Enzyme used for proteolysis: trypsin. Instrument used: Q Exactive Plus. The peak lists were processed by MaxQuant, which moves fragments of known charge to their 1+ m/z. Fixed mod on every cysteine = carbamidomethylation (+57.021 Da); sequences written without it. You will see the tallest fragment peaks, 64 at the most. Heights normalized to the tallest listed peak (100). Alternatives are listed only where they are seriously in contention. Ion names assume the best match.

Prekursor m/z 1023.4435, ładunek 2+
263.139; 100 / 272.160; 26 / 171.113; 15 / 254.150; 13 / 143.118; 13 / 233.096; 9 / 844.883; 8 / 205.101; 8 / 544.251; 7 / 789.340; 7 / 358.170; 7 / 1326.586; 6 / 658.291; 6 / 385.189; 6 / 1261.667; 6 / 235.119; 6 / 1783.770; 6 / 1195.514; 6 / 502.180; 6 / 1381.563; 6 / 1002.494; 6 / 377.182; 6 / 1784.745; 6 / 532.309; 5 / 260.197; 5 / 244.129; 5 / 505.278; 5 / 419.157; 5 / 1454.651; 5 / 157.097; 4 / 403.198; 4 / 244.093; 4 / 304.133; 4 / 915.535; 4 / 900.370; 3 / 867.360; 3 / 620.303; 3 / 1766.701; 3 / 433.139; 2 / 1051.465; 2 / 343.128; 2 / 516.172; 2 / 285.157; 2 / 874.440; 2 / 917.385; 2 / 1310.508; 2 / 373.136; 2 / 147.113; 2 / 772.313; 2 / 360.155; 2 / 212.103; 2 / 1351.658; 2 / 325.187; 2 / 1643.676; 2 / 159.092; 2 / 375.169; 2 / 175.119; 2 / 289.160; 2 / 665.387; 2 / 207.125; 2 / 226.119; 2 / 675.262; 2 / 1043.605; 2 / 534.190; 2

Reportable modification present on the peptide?
No reportable modification.

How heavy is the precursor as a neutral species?
Using (m/z − 1.00728) × 2, the mass is 2044.872 Da.

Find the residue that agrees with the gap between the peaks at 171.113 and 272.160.
The gap comes to 101.047. The residue that fits is threonine (T), residue mass 101.048.

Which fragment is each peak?
a2	143.118
Imm-W	159.092
b2	171.113
internal-TM-28	205.101
internal-NP	212.103
internal-TM	233.096
internal-DK	244.129
b3-18	254.150
y2	263.139
b3	272.160
internal-TMA	304.133
internal-DKN	358.170
y3-17	360.155
y3	377.182
b4-18	385.189
b4	403.198
internal-TMAD	419.157
internal-MADD	433.139
y4	505.278
internal-NWDK	544.251
y5	620.303
b8	867.360
y8	1051.465
y13	1643.676
b15-17	1766.701

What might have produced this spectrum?
AVTMADDYQMNWDKNPF (99%)

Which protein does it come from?
Putative zinc-domain protein (NVIE_025370, A0A060HUP8), residues 44 to 60.

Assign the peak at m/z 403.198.
The peak at m/z 403.198 comes from b4, that is, the first 4 residues (AVTM), charge 1+.

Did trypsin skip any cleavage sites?
1 left uncut: after K14.